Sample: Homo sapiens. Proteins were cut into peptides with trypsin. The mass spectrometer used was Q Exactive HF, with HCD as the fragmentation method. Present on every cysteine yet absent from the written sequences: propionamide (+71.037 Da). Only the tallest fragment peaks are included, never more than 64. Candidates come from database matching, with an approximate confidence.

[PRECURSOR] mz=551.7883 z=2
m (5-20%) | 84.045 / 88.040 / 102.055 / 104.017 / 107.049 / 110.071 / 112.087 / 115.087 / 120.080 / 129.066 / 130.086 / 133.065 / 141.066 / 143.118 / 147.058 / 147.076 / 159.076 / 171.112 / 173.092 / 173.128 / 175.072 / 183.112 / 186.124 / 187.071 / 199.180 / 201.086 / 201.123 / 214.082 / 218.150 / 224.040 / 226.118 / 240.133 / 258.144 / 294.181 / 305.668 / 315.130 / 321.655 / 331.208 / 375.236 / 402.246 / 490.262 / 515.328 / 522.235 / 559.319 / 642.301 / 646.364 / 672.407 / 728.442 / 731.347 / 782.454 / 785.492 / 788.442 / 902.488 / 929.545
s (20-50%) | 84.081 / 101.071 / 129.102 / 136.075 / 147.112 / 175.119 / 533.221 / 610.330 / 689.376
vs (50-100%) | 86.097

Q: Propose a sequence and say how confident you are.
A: ADQVCINLR
Confidence: 0.99

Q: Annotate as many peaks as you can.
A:
84.045 → Q-NH3 immonium
86.097 → L/I immonium
88.040 → D immonium
101.071 → Q immonium
112.087 → R-NH3 immonium
159.076 → a2+
175.119 → y1+
187.071 → b2+
315.130 → b3+
402.246 → y3+
515.328 → y4+
689.376 → y5+
788.442 → y6+
Probable co-eluting peptide: SSGSLLNNAIK (2+, m/z 552.31): y1+ 147.112, b2+ 175.072, y5+ 559.319, y6+ 672.407, y7+ 785.492, y9+ 929.545